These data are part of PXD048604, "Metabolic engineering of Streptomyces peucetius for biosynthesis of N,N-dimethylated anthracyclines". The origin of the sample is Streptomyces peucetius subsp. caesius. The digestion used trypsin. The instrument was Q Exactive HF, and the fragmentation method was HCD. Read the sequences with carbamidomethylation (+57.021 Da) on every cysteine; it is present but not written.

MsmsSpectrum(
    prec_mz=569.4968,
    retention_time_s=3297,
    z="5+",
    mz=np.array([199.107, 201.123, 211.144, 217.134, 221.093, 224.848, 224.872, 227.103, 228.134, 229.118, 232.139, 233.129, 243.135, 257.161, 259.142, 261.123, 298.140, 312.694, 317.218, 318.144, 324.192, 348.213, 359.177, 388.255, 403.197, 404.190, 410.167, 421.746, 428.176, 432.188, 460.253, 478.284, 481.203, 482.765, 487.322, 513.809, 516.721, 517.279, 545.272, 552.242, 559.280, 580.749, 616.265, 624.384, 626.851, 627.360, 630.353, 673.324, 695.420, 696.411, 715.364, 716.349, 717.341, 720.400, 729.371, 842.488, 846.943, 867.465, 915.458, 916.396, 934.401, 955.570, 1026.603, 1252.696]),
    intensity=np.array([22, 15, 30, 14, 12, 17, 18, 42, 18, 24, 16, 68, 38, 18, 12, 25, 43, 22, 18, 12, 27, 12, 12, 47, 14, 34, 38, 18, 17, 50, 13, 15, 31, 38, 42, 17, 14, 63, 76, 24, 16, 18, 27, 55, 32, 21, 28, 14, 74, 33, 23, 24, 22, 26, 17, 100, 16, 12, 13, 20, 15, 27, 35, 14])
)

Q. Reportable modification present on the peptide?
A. No reportable modification.

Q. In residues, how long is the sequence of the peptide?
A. Residues: 28.

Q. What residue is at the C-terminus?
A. K, that is, lysine.

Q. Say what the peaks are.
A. 317.218 = y3, 388.255 = y4, 487.322 = y5, 624.384 = y6, 312.694 = y6²⁺, 695.420 = y7, 348.213 = y7²⁺, 842.488 = y8, 421.746 = y8²⁺, 955.570 = y9, 478.284 = y9²⁺, 1026.603 = y10, 513.809 = y10²⁺, 1252.696 = y12, 626.851 = y12²⁺, 846.943 = y16²⁺, 915.458 = y17²⁺, 729.371 = y21³⁺, 211.144 = b2, 545.272 = b6, 867.465 = b10-H2O, 517.279 = a6, 199.107 = int(PE-CO), 201.123 = int(VE-CO), 221.093 = int(YG), 227.103 = int(PE), 228.134 = int(GGI), 229.118 = int(VE), 233.129 = int(PY-CO), 261.123 = int(PY), 298.140 = int(PEA), 318.144 = int(PYG), 432.188 = int(PYGGG)

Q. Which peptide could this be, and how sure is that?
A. IPYGGGIGAVEHHSESPEALFAHVAGLK (very strong, 99%)